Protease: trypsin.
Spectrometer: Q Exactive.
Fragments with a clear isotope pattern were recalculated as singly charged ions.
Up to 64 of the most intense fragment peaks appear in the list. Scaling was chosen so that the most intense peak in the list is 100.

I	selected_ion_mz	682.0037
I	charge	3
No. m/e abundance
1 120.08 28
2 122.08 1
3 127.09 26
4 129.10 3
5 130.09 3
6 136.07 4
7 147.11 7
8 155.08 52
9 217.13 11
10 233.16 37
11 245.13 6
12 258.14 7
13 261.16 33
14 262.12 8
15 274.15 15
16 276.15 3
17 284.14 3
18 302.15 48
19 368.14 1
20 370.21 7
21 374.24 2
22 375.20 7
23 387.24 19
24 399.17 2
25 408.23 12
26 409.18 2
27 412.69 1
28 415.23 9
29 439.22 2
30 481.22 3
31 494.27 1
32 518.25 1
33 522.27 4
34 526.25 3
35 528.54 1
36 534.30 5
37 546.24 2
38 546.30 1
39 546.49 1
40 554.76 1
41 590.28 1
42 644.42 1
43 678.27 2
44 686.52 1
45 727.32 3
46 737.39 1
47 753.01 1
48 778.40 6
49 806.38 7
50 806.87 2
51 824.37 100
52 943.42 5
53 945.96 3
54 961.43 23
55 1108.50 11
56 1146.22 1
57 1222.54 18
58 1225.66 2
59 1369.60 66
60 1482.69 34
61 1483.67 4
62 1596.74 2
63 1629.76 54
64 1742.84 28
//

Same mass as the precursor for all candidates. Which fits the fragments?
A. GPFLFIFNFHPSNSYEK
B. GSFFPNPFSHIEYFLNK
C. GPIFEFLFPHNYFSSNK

Option A.

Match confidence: 0.99
Ion assignments: 120.08 imm F, 127.09 a2, 129.10 y1-H2O, 130.09 y1-NH3, 136.07 imm Y, 147.11 y1, 155.08 b2, 217.13 int PF-CO, 233.16 int FL-CO, 245.13 int PF, 258.14 y2-H2O, 261.16 int FL, 262.12 int FN, 274.15 a3, 276.15 y2, 284.14 b3-H2O, 302.15 b3, 374.24 int LFI, 375.20 int IFN, 387.24 a4, 399.17 int NFH, 408.23 int FLF, 409.18 int FNF, 412.69 y7++, 415.23 b4, 439.22 y3, 481.22 y8++, 522.27 int FIFN, 526.25 y4, 546.24 y9-NH3++, 554.76 y9++, 678.27 int PSNSYE, 727.32 y6, 806.38 y13-H2O++, 806.87 y13-NH3++, 824.37 y7, 943.42 y8-H2O, 961.43 y8, 1108.50 y9, 1222.54 y10, 1369.60 y11, 1482.69 y12, 1629.76 y13, 1742.84 y14